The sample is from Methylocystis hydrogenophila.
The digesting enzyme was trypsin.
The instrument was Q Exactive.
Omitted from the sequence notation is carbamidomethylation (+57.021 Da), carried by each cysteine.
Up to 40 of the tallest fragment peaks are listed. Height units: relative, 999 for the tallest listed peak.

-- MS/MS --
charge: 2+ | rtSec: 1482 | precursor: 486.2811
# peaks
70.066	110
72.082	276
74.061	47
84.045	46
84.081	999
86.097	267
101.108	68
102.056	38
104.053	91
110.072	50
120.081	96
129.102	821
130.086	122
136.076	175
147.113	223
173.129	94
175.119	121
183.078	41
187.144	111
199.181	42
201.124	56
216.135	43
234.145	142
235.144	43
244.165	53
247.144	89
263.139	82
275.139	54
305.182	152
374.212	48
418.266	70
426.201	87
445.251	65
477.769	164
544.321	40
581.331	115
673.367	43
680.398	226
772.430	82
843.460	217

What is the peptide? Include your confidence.
KYVYIASK
Match confidence: confident

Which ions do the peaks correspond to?
84.08 imm K-NH3, 129.10 y1-H2O, 72.08 imm V, 86.10 imm L/I, 680.40 y6, 147.11 y1, 843.46 y7, 136.08 imm Y, 477.77 precursor-NH3²⁺, 305.18 y3, 234.15 y2, 130.09 y1-NH3, 581.33 y5, 426.20 internal-YVY, 263.14 internal-YV, 418.27 y4, 101.11 a1, 201.12 y4-NH3²⁺, 275.14 b2-NH3, 374.21 b3-NH3, 216.14 y2-H2O, 235.14 internal-YV-CO